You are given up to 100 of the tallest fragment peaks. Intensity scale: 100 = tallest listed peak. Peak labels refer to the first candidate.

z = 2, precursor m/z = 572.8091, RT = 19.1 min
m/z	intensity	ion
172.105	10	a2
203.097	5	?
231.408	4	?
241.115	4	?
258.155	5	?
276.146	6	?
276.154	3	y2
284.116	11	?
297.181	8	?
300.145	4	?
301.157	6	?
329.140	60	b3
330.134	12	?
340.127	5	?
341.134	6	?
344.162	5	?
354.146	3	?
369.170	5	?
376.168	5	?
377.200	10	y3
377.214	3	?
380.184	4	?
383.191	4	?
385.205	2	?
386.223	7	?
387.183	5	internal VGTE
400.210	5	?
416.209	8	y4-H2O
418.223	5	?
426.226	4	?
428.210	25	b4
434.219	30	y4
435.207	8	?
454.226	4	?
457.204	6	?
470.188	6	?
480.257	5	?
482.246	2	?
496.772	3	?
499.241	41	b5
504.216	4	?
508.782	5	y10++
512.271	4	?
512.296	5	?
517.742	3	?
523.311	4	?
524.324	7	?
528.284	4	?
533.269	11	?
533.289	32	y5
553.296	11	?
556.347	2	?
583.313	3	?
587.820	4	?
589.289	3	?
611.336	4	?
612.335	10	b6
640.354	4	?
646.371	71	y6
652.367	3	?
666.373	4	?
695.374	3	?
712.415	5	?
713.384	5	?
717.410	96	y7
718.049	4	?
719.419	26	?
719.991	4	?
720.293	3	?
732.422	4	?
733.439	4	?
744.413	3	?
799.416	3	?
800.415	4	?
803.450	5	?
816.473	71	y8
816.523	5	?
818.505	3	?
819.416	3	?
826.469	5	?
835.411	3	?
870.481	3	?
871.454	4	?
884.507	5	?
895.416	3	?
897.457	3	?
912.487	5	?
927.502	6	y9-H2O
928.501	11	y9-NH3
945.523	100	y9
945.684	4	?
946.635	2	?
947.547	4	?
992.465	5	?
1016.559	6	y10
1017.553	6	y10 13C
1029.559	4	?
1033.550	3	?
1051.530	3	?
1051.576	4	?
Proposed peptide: [+57.0215]-AAEVALVGTEK [90%]
Chemical formula: C49H85N13O18; Matched intensity: 61%; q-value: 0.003; Observed mass: 1143.604 Da; Residues whose order the peaks leave open: E10-K11

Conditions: The enzyme used for digestion was trypsin.